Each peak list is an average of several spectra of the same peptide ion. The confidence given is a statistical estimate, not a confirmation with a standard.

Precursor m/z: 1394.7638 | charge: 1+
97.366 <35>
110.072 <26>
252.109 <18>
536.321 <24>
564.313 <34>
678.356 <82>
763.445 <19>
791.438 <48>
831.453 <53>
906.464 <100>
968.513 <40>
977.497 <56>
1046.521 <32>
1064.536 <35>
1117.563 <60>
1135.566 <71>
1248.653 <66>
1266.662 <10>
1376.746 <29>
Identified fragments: y8 = 831.45; y9 = 968.51; b5 = 564.31; b6 = 678.36; b7 = 791.44; b8 = 906.46; b9 = 977.50; b10 = 1064.54; b11 = 1135.57; b12 = 1248.65; b10-H2O = 1046.52; b11-H2O = 1117.56; a5 = 536.32; a7 = 763.45; parent-H2O = 1376.75; int HN = 252.11; H immonium = 110.07
Putative IDs:
#1 LLAEHNLDASAIK (very strong)
Modifications: none
Elemental formula: C61H103N17O20
Calculated monoisotopic mass: 1393.7565 Da
Cleavages seen: 9 of 12
Protein match: Dihydrolipoyllysine-residue succinyltransferase component of 2-oxoglutarate dehydrogenase complex (sucB, P0AFG6)
Residues: 121-133
Species: Escherichia coli

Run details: Derived from Escherichia coli. Fragmentation | HCD.